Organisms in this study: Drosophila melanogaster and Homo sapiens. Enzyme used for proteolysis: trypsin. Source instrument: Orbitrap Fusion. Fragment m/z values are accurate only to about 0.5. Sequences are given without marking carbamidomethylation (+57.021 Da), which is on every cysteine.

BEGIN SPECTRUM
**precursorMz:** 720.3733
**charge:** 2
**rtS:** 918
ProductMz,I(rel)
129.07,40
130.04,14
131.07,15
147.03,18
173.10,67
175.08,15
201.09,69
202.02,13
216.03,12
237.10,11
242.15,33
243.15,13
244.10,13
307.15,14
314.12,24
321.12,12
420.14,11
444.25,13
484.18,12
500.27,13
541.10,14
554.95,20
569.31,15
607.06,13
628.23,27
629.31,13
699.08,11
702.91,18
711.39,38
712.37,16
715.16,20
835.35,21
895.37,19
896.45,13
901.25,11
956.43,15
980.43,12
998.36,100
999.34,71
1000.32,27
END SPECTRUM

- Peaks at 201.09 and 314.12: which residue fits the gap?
  The gap is 113.03, which matches leucine or isoleucine (L/I), residue mass 113.08.

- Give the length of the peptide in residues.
  Residues: 14.

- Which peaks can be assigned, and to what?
  147.03 → y1+
321.12 → y3+
484.18 → y4+
541.10 → y5+
628.23 → y6+
901.25 → y9+
998.36 → y10+
201.09 → b2+
314.12 → b3+
956.43 → b10+
129.07 → y1-H2O+
216.03 → y2-H2O+
980.43 → y10-H2O+
173.10 → a2+
711.39 → parent-H2O++
629.31 → y6+ isotope
999.34 → y10+ isotope

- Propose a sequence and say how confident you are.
  - TVLQPTTASGYSSK - 0.99

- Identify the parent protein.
  Clock interacting protein circadian, isoform A (Cipc, Q95R29, Drosophila melanogaster), residues 140 to 153.